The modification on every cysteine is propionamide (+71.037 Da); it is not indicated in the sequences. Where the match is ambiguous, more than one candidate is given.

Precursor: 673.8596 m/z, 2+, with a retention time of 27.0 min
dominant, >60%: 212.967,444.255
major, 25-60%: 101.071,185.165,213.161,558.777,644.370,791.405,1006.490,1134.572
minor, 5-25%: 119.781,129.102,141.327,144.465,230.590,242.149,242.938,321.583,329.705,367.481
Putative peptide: VLQSQM(ox)SLPATR
ID confidence: 90%
PTMs: oxidation on M6; Formula: C56H99N17O19S; Calculated mass: 1345.7024 Da; Explained intensity: 64%; Bond coverage: 5 of 11; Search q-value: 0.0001; From protein: AP-1 complex subunit gamma (AP1G2, F6QYT8); Position in protein: 612-623; Neutral mass: 1345.705 Da; Order not shown by the fragments: V1-L2, S4-Q5, S7-L8, P9-R12
Peak assignments:
444.255,y4
1006.490,y9
185.165,a2
101.071,Q immonium
558.777,y10-H2O(2+)
644.370,y6
1134.572,y10
791.405,y7
213.161,b2
242.149,internal LQ

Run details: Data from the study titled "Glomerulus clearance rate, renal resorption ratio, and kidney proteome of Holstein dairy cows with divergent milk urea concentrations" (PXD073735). Species: Bos taurus. Experimental condition: strain: German Holstein; material: kidney cortex and medulla; medium: total mixed ration, 15% crude protein. Proteolysis: trypsin. Instrument | Q Exactive HF.